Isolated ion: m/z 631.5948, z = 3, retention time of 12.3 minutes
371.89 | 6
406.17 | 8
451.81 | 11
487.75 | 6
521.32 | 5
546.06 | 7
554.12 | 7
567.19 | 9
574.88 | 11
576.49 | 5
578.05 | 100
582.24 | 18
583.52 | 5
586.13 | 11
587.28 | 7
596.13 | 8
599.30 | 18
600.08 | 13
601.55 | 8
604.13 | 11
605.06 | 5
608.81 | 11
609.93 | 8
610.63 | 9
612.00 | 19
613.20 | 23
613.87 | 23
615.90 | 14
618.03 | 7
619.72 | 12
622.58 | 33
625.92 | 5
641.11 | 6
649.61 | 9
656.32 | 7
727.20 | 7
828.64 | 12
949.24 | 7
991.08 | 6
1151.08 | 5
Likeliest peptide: (+229.16)-NTHC(+57.02)C(+57.02)YTDYC(+57.02)NR (high, 99%)
Molecular formula: C73[13C]4H114N23[15N]O26S3; Calculated monoisotopic mass: 1891.7603 Da; Precursor error: +1.2 ppm; Bond coverage: 5 of 11; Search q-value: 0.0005; Protein's organism: Homo sapiens
Annotation: b4++ at 371.89, b5++ at 451.81, a3+ at 554.12, y8-H2O++ at 567.19, b7-H2O++ at 574.88, y8++ at 576.49, b3+ at 582.24, y4+ at 612.00, b8++ at 641.11, y9++ at 656.32, y5+ at 727.20

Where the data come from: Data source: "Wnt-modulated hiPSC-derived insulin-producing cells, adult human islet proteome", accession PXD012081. Sample species: Homo sapiens. Experimental condition: run type: fraction series; material: hiPSC-derived pancreatic endocrine cells and adult pancreatic islets (mixed in TMT pool); extract: basic pH reversed-phase peptide fraction. Enzyme: trypsin. Recorded with CID fragmentation (instrument: Orbitrap Fusion). Low-resolution MS/MS; allow 0.5 m/z on fragment masses.